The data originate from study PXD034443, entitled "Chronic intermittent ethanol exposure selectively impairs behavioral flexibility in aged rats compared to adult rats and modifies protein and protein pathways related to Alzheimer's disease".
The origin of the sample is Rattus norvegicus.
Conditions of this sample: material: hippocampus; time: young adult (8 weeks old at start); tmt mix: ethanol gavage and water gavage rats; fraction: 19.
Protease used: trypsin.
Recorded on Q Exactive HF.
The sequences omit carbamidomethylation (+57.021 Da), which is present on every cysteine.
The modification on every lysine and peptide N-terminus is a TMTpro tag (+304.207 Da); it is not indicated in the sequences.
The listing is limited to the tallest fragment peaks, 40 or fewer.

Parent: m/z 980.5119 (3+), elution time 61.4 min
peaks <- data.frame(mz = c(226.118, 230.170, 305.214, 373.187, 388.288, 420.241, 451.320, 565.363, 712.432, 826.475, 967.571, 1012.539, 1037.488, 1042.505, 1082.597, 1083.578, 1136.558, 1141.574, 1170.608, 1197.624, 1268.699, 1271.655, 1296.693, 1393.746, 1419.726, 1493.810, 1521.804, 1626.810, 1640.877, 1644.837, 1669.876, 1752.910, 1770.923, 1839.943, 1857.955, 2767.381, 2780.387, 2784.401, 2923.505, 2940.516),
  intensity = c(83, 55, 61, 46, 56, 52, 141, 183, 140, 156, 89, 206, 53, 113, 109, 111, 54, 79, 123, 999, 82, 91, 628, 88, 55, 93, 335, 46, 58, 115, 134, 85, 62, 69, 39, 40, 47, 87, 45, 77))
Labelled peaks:
- 451.320: y1 +K
- 565.363: y2 +N
- 712.432: y3 +F
- 826.475: y4 +N
- 1012.539: y6 +GE
- 1083.578: y7 +A
- 1170.608: y8 +S
- 1271.655: y9 +T
- 420.241: b1 +D
- 967.571: b3 +KD
- 1082.597: b4 +D
- 1197.624: b5 +D
- 1296.693: b6 +V
- 1393.746: b7 +P
- 1521.804: b8 +Q
- 1626.810: y12-NH3
- 1268.699: a6
- 1493.810: a8
- 226.118: internal PQ
- 373.187: internal PQF
- 305.214: whole tag
Assignment: DKDDDVPQFTSAGENFNK
Conf.: 99%
Mods: only the fixed ones | Chemical formula: C110[13C]21H202N26[15N]6O43 | Calculated monoisotopic mass: 2938.5130 Da | Mass error: +0.3 ppm | Matched intensity: 75% | Cleavages seen: 15 of 17 | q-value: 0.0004 | Protein: Cytosol aminopeptidase (Lap3, Q68FS4) | Location: 44-61 | Taxon: Rattus norvegicus | Neutral mass: 2938.514 Da